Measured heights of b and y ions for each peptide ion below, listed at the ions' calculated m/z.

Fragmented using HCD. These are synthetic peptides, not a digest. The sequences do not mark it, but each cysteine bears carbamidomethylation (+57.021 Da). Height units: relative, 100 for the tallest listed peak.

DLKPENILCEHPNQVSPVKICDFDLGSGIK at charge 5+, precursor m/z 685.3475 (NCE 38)
> 147.11 72 <y1>
> 159.11 3 <y3++>
> 229.12 24 <b2>
> 260.20 17 <y2>
> 317.22 30 <y3>
> 349.18 12 <b6++>
> 357.21 15 <b3>
> 404.25 27 <y4>
> 461.27 86 <y5>
> 462.26 17 <b8++>
> 574.36 74 <y6>
> 583.31 32 <b5>
> 675.33 8 <b11++>
> 676.85 48 <y12++>
> 689.38 40 <y7>
> 697.35 100 <b6>
> 726.38 6 <y13++>
> 774.91 29 <y14++>
> 780.88 19 <b13++>
> 810.44 53 <b7>
> 818.42 34 <y15++>
> 836.45 31 <y8>
> 844.91 17 <b14++>
> 894.44 23 <b15++>
> 947.47 12 <y25+++>
> 951.48 24 <y9>
> 1037.54 15 <y19++>
> 1111.51 65 <y10>
> 1224.59 55 <y11>
> 1349.65 10 <b11>
> 1352.69 21 <y12>
> 1451.76 10 <y13>
> 1548.81 8 <y14>

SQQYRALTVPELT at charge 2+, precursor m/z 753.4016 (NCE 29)
> 120.07 2 <y1>
> 216.10 3 <b2>
> 233.15 11 <y2>
> 344.16 1 <b3>
> 362.19 2 <y3>
> 367.68 1 <b6++>
> 424.22 1 <b7++>
> 459.24 65 <y4>
> 474.75 4 <b8++>
> 524.28 2 <b9++>
> 558.31 4 <y5>
> 572.81 2 <b10++>
> 637.33 1 <b11++>
> 663.32 2 <b5>
> 693.87 1 <b12++>
> 734.36 1 <b6>
> 847.44 7 <b7>
> 948.49 14 <b8>
> 999.58 1 <y9>
> 1047.56 100 <b9>
> 1162.65 1 <y10>
> 1273.65 17 <b11>
> 1290.71 2 <y11>
> 1386.74 1 <b12>

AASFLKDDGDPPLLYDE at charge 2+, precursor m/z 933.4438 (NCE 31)
> 143.08 9 <b2>
> 148.06 13 <y1>
> 230.11 11 <b3>
> 263.09 51 <y2>
> 377.18 11 <b4>
> 426.15 24 <y3>
> 490.27 13 <b5>
> 510.74 6 <b10++>
> 539.23 7 <y4>
> 559.26 44 <b11++>
> 607.79 26 <b12++>
> 618.36 4 <b6>
> 652.32 1 <y5>
> 664.33 7 <b13++>
> 720.87 3 <b14++>
> 733.39 7 <b7>
> 745.36 1 <y13++>
> 749.37 8 <y6>
> 802.40 2 <b15++>
> 846.42 73 <y7>
> 848.41 13 <b8>
> 905.44 4 <b9>
> 961.45 1 <y8>
> 1020.46 100 <b10>
> 1117.52 9 <b11>
> 1214.57 2 <b12>
> 1327.65 21 <b13>
> 1376.62 1 <y12>
> 1440.74 13 <b14>
> 1489.71 1 <y13>
> 1603.80 1 <b15>

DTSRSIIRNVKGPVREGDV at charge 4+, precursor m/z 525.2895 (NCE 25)
> 118.09 24 <y1>
> 217.08 3 <b2>
> 386.20 29 <y7++>
> 414.71 61 <y8++>
> 424.25 12 <b11+++>
> 443.25 20 <b12+++>
> 475.60 7 <b13+++>
> 508.63 7 <b14+++>
> 522.28 11 <b9++>
> 560.66 5 <b15+++>
> 571.82 34 <b10++>
> 575.28 6 <y5>
> 622.68 14 <b17+++>
> 628.03 5 <y17+++>
> 635.86 100 <b11++>
> 660.33 3 <b6>
> 661.02 64 <b18+++>
> 661.71 32 <y18+++>
> 664.38 21 <b12++>
> 674.35 10 <y6>
> 771.40 10 <y7>
> 828.42 25 <y8>

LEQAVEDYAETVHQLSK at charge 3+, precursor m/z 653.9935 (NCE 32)
> 147.11 45 <y1>
> 234.14 31 <y2>
> 243.13 100 <b2>
> 347.23 12 <y3>
> 371.19 24 <b3>
> 475.29 13 <y4>
> 588.31 22 <y10++>
> 612.35 43 <y5>
> 645.82 23 <y11++>
> 710.34 42 <y12++>
> 743.35 12 <b13++>
> 759.88 19 <y13++>
> 785.37 12 <b7>
> 795.39 43 <y14++>
> 812.46 37 <y7>
> 859.42 16 <y15++>
> 941.51 34 <y8>
> 1012.54 39 <y9>
> 1290.63 18 <y11>
> 1419.68 21 <y12>

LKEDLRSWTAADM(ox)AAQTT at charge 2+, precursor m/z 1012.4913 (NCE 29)
> 120.07 12 <y1>
> 221.11 12 <y2>
> 242.19 16 <b2>
> 349.17 26 <y3>
> 371.23 11 <b3>
> 486.26 17 <b4>
> 693.85 26 <b12++>
> 755.44 14 <b6>
> 767.37 49 <b13++>
> 802.89 80 <b14++>
> 838.41 76 <b15++>
> 902.44 100 <b16++>
> 952.96 45 <b17++>
> 955.95 9 <y17++>
> 1028.55 30 <b8>
> 1129.60 27 <b9>
> 1200.64 41 <b10>
> 1271.67 38 <b11>
> 1386.70 44 <b12>
> 1533.74 10 <b13>
> 1538.73 13 <y14>
> 1604.77 20 <b14>
> 1675.81 27 <b15>

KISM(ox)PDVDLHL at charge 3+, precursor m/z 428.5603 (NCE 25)
> 132.10 37 <y1>
> 238.63 11 <b4++>
> 242.19 14 <b2>
> 269.16 40 <y2>
> 298.67 9 <y5++>
> 329.22 35 <b3>
> 344.67 30 <b6++>
> 356.19 1 <y6++>
> 382.24 39 <y3>
> 404.71 75 <y7++>
> 451.72 2 <b8++>
> 476.25 100 <b4>
> 478.23 4 <y8++>
> 497.27 75 <y4>
> 596.34 83 <y5>
> 688.33 38 <b6>
> 711.37 17 <y6>
> 787.40 1 <b7>
> 808.42 38 <y7>

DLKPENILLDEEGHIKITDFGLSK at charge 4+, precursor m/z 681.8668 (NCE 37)
> 147.11 19 <y1>
> 229.12 22 <b2>
> 234.14 68 <y2>
> 292.16 1 <b5++>
> 347.23 12 <y3>
> 349.18 8 <b6++>
> 357.21 7 <b3>
> 404.25 25 <y4>
> 405.72 3 <b7++>
> 420.24 1 <y11+++>
> 462.26 1 <b8++>
> 482.26 1 <y13+++>
> 504.79 1 <y9++>
> 551.32 56 <y5>
> 561.33 1 <y10++>
> 583.31 20 <b5>
> 601.32 1 <y16+++>
> 629.86 8 <y11++>
> 640.84 2 <b11++>
> 658.37 15 <y12++>
> 666.35 12 <y6>
> 697.35 100 <b6>
> 722.89 13 <y13++>
> 767.39 28 <y7>
> 774.41 1 <b20+++>
> 787.41 17 <y14++>
> 793.41 16 <b21+++>
> 810.44 76 <b7>
> 844.93 40 <y15++>
> 880.48 21 <y8>
> 901.47 39 <y16++>
> 923.52 14 <b8>
> 958.01 12 <y17++>
> 1008.57 31 <y9>
> 1014.55 1 <y18++>
> 1071.58 1 <y19++>
> 1121.66 15 <y10>
> 1151.63 1 <b10>
> 1258.72 3 <y11>
> 1280.67 1 <b11>
> 1315.74 5 <y12>
> 1444.78 1 <y13>
> 1688.85 1 <y15>

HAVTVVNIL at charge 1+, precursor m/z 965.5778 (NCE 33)
> 209.10 100 <b2>
> 308.17 61 <b3>
> 409.22 53 <b4>
> 508.29 78 <b5>
> 607.36 47 <b6>
> 721.40 49 <b7>
> 834.48 22 <b8>

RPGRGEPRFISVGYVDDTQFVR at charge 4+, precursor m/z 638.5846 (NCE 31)
> 175.12 39 <y1>
> 234.15 5 <b4++>
> 254.16 2 <b2>
> 262.66 2 <b5++>
> 274.19 10 <y2>
> 302.84 2 <b8+++>
> 325.68 3 <y5++>
> 327.18 26 <b6++>
> 351.86 2 <b9+++>
> 383.20 2 <y6++>
> 418.57 12 <b11+++>
> 421.26 28 <y3>
> 451.59 11 <b12+++>
> 470.60 39 <b13+++>
> 490.25 7 <y8++>
> 524.95 95 <b14+++>
> 549.31 38 <y4>
> 557.97 72 <b15+++>
> 571.78 2 <y9++>
> 596.32 87 <b16+++>
> 601.31 2 <y15+++>
> 627.35 5 <b11++>
> 634.66 60 <b17+++>
> 650.36 59 <y5>
> 653.35 5 <b6>
> 668.34 20 <b18+++>
> 676.88 10 <b12++>
> 705.39 57 <b13++>
> 711.03 15 <b19+++>
> 760.05 4 <b20+++>
> 765.39 48 <y6>
> 786.92 68 <b14++>
> 793.07 2 <b21+++>
> 799.08 5 <y21+++>
> 836.46 10 <b15++>
> 880.42 100 <y7>
> 893.97 6 <b16++>
> 949.99 9 <y16++>
> 951.48 4 <b17++>
> 979.48 23 <y8>
> 1142.55 3 <y9>
> 1199.57 5 <y10>

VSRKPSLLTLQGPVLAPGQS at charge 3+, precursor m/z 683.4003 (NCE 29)
> 106.05 3 <y1>
> 172.11 14 <b3++>
> 187.11 1 <b2>
> 234.11 10 <y2>
> 291.13 5 <y3>
> 343.21 4 <b3>
> 384.74 1 <b7++>
> 388.18 100 <y4>
> 441.28 2 <b8++>
> 459.22 11 <y5>
> 471.30 2 <b4>
> 491.81 3 <b9++>
> 548.35 3 <b10++>
> 568.36 1 <b5>
> 572.30 1 <y6>
> 612.38 7 <b11++>
> 640.89 10 <b12++>
> 689.41 4 <b13++>
> 738.95 27 <b14++>
> 768.47 1 <b7>
> 795.49 22 <b15++>
> 831.01 50 <b16++>
> 881.56 3 <b8>
> 908.05 2 <b18++>
> 972.08 1 <b19++>
> 982.60 1 <b9>
> 1095.69 3 <b10>
> 1223.75 3 <b11>
> 1280.77 2 <b12>